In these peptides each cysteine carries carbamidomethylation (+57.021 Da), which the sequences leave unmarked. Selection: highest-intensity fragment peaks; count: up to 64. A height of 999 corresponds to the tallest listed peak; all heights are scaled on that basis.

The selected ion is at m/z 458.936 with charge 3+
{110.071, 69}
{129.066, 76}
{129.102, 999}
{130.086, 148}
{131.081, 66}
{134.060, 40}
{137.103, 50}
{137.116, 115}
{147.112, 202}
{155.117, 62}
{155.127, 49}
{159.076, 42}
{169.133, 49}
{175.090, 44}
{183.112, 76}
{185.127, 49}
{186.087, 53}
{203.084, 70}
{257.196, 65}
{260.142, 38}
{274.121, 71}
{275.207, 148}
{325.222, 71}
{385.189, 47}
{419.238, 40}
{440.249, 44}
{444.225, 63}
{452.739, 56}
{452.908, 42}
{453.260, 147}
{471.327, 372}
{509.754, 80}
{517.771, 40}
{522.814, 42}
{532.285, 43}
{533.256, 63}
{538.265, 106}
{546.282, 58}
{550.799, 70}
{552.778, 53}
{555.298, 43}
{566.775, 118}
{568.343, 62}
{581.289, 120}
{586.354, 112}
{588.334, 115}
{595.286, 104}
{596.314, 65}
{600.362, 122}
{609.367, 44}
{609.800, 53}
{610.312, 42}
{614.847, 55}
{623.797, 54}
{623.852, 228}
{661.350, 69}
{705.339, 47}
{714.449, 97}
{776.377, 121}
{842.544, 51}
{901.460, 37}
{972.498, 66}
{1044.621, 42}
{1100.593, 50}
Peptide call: KAMAMKKDPVKK (99%)
Chemical formula: C60H111N17O15S2
Share of listed intensity explained: 60%
Bonds covered: 9 of 11
Protein: Heterogeneous nuclear ribonucleoprotein A/B (HNRNPAB, Q99729)
Residues: 143-154
Organism: Homo sapiens
Measured neutral mass: 1373.786 Da
Order not shown by the fragments: A4-M5, P9-V10
What each peak is:
y1-H2O	129.102
y1-NH3	130.086
y1	147.112
b2-NH3	183.112
y2-H2O	257.196
int. AMA	274.121
y2	275.207
int. PVK	325.222
b4-NH3	385.189
int. KDPV	440.249
b8-NH3²⁺	444.225
b8²⁺	452.739
precursor-NH3³⁺	453.260
y4	471.327
y9²⁺	522.814
b5	533.256
b10²⁺	550.799
y5-H2O	568.343
y5	586.354
y10²⁺	588.334
b11²⁺	614.847
y11²⁺	623.852
b6	661.350
y6	714.449
y7	842.544
y9	1044.621
b10	1100.593

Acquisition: Species sampled: Homo sapiens. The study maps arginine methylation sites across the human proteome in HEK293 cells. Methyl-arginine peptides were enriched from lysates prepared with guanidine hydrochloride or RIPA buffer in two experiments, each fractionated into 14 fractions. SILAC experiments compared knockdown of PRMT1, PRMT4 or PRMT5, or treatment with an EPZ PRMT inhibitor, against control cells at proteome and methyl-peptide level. The sample: strain: HEK293; material: cells; method: SILAC labelling; fraction: 14. Protein cleavage by trypsin. Fragmentation technique: HCD.